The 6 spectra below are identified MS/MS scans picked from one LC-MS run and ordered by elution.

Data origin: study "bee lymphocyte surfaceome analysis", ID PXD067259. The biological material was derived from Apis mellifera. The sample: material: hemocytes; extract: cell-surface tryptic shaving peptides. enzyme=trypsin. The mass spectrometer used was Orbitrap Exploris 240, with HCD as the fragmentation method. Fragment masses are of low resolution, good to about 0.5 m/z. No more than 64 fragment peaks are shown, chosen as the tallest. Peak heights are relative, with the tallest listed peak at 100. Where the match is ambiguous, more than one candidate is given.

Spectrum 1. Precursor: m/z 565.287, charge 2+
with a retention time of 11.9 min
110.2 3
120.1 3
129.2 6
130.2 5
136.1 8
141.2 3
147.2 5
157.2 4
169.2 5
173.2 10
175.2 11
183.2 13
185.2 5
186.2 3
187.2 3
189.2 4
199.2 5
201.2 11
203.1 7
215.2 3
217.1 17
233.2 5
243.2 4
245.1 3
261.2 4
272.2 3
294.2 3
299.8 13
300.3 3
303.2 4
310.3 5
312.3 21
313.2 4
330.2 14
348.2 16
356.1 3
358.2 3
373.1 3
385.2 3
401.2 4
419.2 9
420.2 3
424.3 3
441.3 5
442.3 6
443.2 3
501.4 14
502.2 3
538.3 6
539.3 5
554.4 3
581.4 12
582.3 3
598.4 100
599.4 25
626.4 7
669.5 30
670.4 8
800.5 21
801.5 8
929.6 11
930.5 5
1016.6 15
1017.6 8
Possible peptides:
- ISEMAPPTQR (near certain)
PTMs: none
Elemental formula: C47H80N14O16S
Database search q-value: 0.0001
From protein: Uncharacterized protein DDB_G0283697 isoform X1 (LOC725524, A0A7M7L7Z4)
Protein positions: 201-210
Peak annotations: y(1)-H2O at 157.2 | a(2) at 173.2 | y(1) at 175.2 | b(2)-H2O at 183.2 | b(2) at 201.2 | y(5)++ at 299.8 | y(2) at 303.2 | b(3)-H2O at 312.3 | b(3) at 330.2 | y(4) at 501.4 | y(4) 13C at 502.2 | y(5)-NH3 at 581.4 | y(5)-NH3 13C at 582.3 | y(5) at 598.4 | y(5) 13C at 599.4 | y(6) at 669.5 | y(6) 13C at 670.4 | y(7) at 800.5 | y(7) 13C at 801.5 | y(8) at 929.6 | y(8) 13C at 930.5 | y(9) at 1016.6 | y(9) 13C at 1017.6

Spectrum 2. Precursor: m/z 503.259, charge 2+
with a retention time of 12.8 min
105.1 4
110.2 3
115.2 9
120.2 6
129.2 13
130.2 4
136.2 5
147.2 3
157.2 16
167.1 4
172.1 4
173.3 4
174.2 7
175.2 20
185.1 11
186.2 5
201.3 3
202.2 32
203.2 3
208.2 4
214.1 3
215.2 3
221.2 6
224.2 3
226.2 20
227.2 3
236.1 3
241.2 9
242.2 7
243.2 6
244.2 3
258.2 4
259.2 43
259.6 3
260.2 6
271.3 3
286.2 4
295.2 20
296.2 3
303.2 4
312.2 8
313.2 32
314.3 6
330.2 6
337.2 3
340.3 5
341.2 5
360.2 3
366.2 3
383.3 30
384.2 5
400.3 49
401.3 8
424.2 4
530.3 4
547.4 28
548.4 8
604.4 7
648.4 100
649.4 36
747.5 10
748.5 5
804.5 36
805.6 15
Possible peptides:
- NSWSEVKR (very likely)
PTMs: none
Elemental formula: C43H68N14O14
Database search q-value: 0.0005
From protein: histidine--tRNA ligase (LOC410806, A0A7M7R797)
Protein positions: 352-359
Peak annotations: y(1)-H2O at 157.2 | a(2) at 174.2 | y(1) at 175.2 | b(2)-NH3 at 185.1 | b(2) at 202.2 | y(2)-NH3 at 286.2 | y(2) at 303.2 | a(3) at 360.2 | b(5) at 604.4 | y(6) at 804.5 | y(6) 13C at 805.6

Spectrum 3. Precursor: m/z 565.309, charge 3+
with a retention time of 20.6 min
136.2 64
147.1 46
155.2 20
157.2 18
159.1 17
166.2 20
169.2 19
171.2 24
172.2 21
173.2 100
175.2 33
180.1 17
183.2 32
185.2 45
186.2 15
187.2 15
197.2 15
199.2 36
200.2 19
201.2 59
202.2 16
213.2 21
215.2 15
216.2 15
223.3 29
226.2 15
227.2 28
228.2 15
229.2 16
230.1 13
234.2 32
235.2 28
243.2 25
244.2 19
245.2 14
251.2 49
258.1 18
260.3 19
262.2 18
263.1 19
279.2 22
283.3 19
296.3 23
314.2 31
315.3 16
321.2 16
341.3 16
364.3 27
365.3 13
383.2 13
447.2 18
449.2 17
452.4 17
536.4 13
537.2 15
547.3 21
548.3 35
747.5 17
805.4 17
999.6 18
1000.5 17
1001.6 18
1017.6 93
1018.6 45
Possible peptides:
- LSLILHPDKETGNEK (near certain)
PTMs: none
Elemental formula: C74H124N20O25
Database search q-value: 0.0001
From protein: Translocation protein SEC63 homolog (412505, A0A7M7R7T9)
Protein positions: 128-142
Peak annotations: y(1) at 147.1 | a(2) at 173.2 | b(2)-H2O at 183.2 | b(2) at 201.2 | y(2)-H2O at 258.1 | b(3) at 314.2 | y(4) at 447.2 | y(5) at 548.3 | y(13)++ at 747.5 | y(7) at 805.4 | y(9) or b(9) at 1017.6

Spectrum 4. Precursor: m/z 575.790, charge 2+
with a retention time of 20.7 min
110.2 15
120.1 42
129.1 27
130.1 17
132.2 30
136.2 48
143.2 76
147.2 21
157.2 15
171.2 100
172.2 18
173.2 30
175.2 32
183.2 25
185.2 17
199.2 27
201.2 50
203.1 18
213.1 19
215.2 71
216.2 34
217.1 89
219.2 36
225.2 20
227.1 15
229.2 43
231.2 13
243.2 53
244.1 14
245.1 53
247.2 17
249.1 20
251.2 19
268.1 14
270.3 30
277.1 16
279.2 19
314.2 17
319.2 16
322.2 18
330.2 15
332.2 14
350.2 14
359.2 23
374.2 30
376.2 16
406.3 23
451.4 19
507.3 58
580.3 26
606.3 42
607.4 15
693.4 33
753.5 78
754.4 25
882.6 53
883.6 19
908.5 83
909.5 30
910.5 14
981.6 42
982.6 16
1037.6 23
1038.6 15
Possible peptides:
- IESQLEEFR (near certain)
PTMs: none
Elemental formula: C50H79N13O18
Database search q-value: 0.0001
From protein: Uncharacterized protein DDB_G0283697 isoform X1 (551555, A0A7M7R803)
Protein positions: 1229-1237
Peak annotations: immonium F at 120.1 | y(1)-H2O at 157.2 | y(1) at 175.2 | a(2) at 215.2 | b(2)-H2O at 225.2 | b(2) at 243.2 | y(2) at 322.2 | b(3) at 330.2 | y(3) at 451.4 | y(4) at 580.3 | y(5) at 693.4 | y(7) at 908.5 | y(7) 13C at 909.5 | y(8) at 1037.6 | y(8) 13C at 1038.6

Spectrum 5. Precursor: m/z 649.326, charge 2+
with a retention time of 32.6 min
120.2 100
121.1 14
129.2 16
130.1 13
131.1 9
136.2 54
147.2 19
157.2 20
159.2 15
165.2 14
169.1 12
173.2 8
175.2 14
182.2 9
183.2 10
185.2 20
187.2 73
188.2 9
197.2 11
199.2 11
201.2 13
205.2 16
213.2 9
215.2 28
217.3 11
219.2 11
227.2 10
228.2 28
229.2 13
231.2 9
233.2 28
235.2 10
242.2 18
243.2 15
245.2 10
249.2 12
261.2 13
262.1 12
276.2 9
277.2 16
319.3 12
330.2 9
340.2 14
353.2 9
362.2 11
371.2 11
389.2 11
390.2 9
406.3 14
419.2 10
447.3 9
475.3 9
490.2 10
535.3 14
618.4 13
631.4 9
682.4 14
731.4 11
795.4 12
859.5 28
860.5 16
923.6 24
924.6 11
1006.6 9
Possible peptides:
- GGLFGALM(+15.99)ESTAK (near certain)
PTMs: oxidation on M8
Elemental formula: C56H92N14O19S
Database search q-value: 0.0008
From protein: AFG3-like protein 2 (552166, A0A7M7RAK7)
Protein positions: 277-289
Peak annotations: immonium F at 120.2 | y(1)-H2O at 129.2 | y(1) at 147.2 | y(2)-NH3 at 201.2 | b(3) at 228.2 | y(3) at 319.3 | y(4)-NH3 or y(7)-H2O++ at 389.2 | y(4) at 406.3 | y(5) at 535.3 | y(6) at 682.4 | y(7) at 795.4 | y(9) at 923.6 | y(9) 13C at 924.6

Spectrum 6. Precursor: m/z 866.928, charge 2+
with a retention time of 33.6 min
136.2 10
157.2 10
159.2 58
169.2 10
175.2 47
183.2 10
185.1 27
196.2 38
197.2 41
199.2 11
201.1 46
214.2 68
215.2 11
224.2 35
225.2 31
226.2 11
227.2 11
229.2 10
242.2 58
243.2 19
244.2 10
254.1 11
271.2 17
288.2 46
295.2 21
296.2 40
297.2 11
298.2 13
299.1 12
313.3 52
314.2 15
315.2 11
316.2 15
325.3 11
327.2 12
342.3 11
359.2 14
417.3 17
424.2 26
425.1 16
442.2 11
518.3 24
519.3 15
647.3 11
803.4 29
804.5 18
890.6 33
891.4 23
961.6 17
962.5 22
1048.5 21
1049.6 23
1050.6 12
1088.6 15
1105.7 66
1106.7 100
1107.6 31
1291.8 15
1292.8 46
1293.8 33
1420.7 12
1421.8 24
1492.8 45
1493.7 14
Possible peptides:
- QLAEWGSASGVETELR (near certain)
PTMs: none
Elemental formula: C74H117N21O27
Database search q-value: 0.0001
From protein: Spondin-1 (410824, A0A7M7GX52)
Protein positions: 238-253
Peak annotations: y(1)-H2O at 157.2 | immonium W at 159.2 | y(1) at 175.2 | a(2) at 214.2 | b(2)-H2O at 224.2 | b(2) at 242.2 | y(2)-NH3 at 271.2 | y(2) at 288.2 | b(3)-H2O at 295.2 | b(3)-NH3 at 296.2 | b(3) at 313.3 | y(3) at 417.3 | b(4)-H2O at 424.2 | b(4) at 442.2 | y(4) at 518.3 | y(5) at 647.3 | y(7) at 803.4 | y(7) 13C at 804.5 | y(8) at 890.6 | y(8) 13C at 891.4 | y(9) at 961.6 | y(10) at 1048.5 | y(11)-NH3 at 1088.6 | y(11) at 1105.7 | y(12) at 1291.8 | y(13) at 1420.7